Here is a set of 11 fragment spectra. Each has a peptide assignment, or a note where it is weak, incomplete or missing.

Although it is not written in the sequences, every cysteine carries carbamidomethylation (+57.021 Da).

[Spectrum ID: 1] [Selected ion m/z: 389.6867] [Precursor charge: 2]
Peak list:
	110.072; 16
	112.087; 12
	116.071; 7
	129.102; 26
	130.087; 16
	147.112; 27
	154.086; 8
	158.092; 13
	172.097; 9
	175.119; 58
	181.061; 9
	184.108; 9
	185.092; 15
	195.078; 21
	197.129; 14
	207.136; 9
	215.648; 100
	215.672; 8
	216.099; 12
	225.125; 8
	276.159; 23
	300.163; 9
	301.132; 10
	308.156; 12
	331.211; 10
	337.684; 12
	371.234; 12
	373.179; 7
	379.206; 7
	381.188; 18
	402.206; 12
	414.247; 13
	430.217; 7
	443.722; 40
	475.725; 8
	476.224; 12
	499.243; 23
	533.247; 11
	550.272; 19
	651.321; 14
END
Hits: unassigned
Measured neutral mass: 777.359 Da

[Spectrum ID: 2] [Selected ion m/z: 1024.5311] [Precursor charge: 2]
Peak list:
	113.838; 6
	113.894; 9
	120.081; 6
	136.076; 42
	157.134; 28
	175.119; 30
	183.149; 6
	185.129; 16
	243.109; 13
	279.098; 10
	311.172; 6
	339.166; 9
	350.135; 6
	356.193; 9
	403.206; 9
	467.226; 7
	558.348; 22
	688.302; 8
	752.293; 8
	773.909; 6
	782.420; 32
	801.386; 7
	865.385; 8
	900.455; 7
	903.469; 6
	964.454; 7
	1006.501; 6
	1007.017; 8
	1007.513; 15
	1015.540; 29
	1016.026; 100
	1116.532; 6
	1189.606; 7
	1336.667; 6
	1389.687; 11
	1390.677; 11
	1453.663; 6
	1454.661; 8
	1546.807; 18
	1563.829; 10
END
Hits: unknown
Measured neutral mass: 2047.048 Da

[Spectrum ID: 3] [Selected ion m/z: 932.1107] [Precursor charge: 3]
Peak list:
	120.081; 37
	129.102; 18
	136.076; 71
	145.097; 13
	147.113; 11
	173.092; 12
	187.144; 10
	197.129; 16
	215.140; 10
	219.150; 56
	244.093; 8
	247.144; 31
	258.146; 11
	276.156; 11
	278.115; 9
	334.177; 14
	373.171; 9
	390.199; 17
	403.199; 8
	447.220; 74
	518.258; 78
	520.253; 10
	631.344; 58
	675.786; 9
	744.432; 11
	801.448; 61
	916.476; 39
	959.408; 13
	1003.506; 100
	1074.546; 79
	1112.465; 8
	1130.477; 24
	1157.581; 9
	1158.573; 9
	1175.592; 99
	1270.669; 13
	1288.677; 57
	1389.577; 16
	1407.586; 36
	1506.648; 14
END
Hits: no reliable match
Measured neutral mass: 2793.310 Da

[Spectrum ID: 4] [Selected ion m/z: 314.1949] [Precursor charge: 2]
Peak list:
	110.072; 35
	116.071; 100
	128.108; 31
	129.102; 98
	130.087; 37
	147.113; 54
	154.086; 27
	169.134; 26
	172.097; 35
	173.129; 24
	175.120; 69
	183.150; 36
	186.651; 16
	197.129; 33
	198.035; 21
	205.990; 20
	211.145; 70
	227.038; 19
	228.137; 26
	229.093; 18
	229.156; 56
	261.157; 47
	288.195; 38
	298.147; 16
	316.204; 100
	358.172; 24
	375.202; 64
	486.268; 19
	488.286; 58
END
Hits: unassigned
Measured neutral mass: 626.375 Da

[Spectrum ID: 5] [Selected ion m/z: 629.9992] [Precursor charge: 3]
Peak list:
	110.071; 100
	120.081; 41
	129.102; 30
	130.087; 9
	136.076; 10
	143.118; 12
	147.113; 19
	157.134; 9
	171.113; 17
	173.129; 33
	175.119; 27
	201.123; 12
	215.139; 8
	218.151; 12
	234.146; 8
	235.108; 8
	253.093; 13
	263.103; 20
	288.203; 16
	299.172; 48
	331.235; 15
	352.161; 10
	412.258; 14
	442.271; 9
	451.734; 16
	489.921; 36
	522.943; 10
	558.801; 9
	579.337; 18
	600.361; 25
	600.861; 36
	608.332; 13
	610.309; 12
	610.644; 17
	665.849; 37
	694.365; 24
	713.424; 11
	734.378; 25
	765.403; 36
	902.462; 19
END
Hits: unknown
Measured neutral mass: 1886.976 Da

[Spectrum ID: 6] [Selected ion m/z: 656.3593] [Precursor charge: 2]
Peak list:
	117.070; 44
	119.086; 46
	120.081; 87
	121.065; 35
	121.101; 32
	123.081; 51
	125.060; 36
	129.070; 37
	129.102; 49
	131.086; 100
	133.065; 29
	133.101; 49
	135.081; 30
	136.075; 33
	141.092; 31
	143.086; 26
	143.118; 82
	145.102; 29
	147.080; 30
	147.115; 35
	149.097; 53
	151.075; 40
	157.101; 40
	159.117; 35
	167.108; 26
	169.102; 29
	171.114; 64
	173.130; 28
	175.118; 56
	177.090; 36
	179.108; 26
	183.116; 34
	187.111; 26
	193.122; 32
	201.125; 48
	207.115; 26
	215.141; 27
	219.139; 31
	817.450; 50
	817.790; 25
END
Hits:
- FSFGLLDLPFR | 40%
Measured neutral mass: 1310.704 Da
Fragment ions:
m/z 120.081: F immonium
m/z 175.118: y1
m/z 207.115: a2

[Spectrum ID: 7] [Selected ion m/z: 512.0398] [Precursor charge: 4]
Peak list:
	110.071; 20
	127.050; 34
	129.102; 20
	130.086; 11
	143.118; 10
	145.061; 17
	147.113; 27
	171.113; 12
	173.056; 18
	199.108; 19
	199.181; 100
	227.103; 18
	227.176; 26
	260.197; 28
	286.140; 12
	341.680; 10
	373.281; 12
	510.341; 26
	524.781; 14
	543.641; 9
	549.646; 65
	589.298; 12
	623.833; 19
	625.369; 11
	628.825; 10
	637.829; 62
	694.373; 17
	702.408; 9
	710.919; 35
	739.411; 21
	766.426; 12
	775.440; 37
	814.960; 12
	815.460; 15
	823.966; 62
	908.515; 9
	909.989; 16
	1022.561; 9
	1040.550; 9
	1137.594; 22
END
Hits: unidentified
Measured neutral mass: 2044.130 Da

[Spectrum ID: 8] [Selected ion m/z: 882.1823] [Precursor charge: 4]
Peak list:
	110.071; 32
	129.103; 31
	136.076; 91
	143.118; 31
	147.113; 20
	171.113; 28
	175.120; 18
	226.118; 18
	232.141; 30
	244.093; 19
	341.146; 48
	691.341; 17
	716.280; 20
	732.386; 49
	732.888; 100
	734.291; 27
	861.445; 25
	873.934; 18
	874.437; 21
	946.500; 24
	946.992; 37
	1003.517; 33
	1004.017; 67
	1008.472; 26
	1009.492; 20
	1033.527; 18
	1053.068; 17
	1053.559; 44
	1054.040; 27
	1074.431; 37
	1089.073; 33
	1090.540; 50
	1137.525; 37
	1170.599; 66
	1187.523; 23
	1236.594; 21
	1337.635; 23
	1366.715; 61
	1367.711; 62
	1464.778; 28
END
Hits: none found
Measured neutral mass: 3524.700 Da

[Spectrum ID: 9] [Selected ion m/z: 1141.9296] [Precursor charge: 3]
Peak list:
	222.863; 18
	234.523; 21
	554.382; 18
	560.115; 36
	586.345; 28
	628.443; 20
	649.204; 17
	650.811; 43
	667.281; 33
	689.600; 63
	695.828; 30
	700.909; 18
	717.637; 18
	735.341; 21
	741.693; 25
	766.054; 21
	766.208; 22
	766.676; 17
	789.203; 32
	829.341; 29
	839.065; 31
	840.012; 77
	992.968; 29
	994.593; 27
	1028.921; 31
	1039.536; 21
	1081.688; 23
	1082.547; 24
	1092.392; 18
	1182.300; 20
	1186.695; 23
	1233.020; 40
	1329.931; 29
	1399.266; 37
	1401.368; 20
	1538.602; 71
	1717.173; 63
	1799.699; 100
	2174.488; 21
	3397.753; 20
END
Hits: not identified
Measured neutral mass: 3422.767 Da

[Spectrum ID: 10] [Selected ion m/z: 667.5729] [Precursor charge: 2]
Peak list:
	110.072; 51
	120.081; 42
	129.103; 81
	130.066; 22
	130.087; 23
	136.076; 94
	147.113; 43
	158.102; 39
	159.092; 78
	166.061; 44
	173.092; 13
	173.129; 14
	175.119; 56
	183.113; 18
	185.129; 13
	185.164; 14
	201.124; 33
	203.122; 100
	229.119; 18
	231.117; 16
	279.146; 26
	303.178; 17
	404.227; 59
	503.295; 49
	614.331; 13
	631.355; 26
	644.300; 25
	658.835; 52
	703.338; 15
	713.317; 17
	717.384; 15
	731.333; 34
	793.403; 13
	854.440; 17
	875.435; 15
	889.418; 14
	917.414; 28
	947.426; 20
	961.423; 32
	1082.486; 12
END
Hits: no confident match
Measured neutral mass: 1333.131 Da

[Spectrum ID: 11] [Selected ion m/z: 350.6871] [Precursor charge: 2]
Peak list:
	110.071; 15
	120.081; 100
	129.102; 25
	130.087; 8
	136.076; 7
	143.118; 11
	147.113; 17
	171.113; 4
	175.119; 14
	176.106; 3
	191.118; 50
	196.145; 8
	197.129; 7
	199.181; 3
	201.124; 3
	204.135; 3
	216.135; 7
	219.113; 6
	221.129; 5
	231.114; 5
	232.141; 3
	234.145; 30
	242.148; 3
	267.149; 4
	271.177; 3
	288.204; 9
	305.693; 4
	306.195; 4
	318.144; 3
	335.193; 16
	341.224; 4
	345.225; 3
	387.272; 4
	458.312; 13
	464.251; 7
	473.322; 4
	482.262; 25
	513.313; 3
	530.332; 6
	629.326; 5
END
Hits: not identified
Measured neutral mass: 699.360 Da

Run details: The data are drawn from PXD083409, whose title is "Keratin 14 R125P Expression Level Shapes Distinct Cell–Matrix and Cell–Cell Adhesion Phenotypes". The sample was sourced from Homo sapiens. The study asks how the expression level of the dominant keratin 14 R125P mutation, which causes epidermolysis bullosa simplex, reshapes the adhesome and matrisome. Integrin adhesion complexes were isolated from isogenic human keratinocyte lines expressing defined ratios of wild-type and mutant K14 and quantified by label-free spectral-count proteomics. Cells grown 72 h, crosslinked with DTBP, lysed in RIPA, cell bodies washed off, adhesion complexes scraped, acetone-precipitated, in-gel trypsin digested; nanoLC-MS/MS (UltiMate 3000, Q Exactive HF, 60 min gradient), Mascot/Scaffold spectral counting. Conditions of this sample: material: integrin adhesion complexes from keratinocytes; time: 72 h culture; extract: DTBP-crosslinked integrin adhesion complex isolation, in-gel trypsin digestion. The protease used was trypsin. Measured on Q Exactive HF.